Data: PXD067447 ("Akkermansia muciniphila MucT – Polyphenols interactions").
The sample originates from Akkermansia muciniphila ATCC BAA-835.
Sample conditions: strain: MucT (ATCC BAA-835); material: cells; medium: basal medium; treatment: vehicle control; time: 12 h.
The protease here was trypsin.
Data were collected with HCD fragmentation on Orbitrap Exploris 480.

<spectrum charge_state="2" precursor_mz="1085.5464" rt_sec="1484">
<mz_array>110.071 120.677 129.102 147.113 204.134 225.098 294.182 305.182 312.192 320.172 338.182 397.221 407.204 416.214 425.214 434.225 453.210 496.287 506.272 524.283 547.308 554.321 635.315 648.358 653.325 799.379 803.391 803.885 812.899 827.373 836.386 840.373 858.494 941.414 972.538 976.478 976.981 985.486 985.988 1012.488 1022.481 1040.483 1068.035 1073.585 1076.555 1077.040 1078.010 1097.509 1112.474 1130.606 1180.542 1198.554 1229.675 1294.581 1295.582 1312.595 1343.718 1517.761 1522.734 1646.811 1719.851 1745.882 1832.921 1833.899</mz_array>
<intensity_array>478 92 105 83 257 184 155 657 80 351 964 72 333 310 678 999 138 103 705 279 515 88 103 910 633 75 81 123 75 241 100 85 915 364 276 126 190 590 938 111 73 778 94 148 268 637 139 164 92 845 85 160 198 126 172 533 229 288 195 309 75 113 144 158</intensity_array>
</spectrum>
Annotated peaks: y1 +K = 147.113 | y2 +G = 204.134 | y3 +T = 305.182 | y4 +E = 434.225 | y5 +I = 547.308 | y6 +T = 648.358 | y8 +PI = 858.494 | y9 +N = 972.538 | y10 +T = 1073.585 | y11 +G = 1130.606 | y12 +V = 1229.675 | y13 +N = 1343.718 | y14 +C[Propionamide] = 1517.761 | y15 +E = 1646.811 | y16 +V = 1745.882 | y17 +S = 1832.921 | y18++ +H = 985.486 | b3 +SIH = 338.182 | b4 +S = 425.214 | b5 +V = 524.283 | b6 +E = 653.325 | b7 +C[Propionamide] = 827.373 | b8 +N = 941.414 | b9 +V = 1040.483 | b10 +G = 1097.509 | b11 +T = 1198.554 | b12 +N = 1312.595 | b14 +PI = 1522.734 | b19++ = 1012.488 | y1-H2O = 129.102 | y4-H2O = 416.214 | y18-H2O++ = 976.478 | y18-NH3++ = 976.981 | b3-H2O = 320.172 | b4-H2O = 407.204 | b5-H2O = 506.272 | b6-H2O = 635.315 | b9-H2O = 1022.481 | b11-H2O = 1180.542 | b12-H2O = 1294.581 | b15-H2O++ = 803.391 | b15-NH3++ = 803.885 | b16-NH3 = 1719.851 | a4 = 397.221 | a5 = 496.287 | a7 = 799.379 | p-NH3++ = 1077.040 | internal HS = 225.098 | internal PIT-H2O = 294.182 | internal PIT = 312.192 | internal HSVE = 453.210 | internal PITIE = 554.321 | imm H = 110.071 | y18++ iso1 = 985.988 | b12-H2O iso1 = 1295.582
ID: SIHSVEC[Propionamide]NVGTNPITIETGK
Confidence: 90%
Lower-ranked matches: none close
Molecular formula: C91H152N26O33S
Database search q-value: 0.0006
Measured neutral mass: 2169.078 Da